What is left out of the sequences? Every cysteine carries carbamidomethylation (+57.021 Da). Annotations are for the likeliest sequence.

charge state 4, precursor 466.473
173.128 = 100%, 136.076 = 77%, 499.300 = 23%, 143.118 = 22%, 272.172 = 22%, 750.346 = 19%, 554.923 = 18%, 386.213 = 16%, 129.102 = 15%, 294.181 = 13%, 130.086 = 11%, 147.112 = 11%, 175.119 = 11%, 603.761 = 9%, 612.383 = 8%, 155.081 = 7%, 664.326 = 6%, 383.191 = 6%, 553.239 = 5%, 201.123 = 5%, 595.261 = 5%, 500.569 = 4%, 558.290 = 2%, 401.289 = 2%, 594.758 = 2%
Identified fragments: y1+ +K 147.112 | y2+ +F 294.181 | y4+ +TY 558.290 | y10++ 664.326 | y12++ +GD 750.346 | y12+++ 500.569 | y13+++ +Y 554.923 | b2+ +SL 201.123 | y1-H2O+ 129.102 | y1-NH3+ 130.086 | a2+ 173.128 | imm(Y) 136.076
Candidates: {"SLYGDHDRFVDTYFK": 0.90}
Modified residues: none; Calculated mass: 1861.8635 Da; Matched intensity: 67%; Bond coverage: 6 of 14; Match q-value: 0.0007; Species: Pseudomonas putida

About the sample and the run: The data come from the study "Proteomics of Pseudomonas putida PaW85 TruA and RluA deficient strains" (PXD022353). The sample comes from Pseudomonas putida KT2440. Sample details: strain: PaW85 (KT2440 isogenic); material: whole cells; genotype: wild type; medium: M9 glucose + casamino acids; time: mid-log phase. The digesting enzyme was trypsin. The instrument in this experiment was LTQ Orbitrap XL.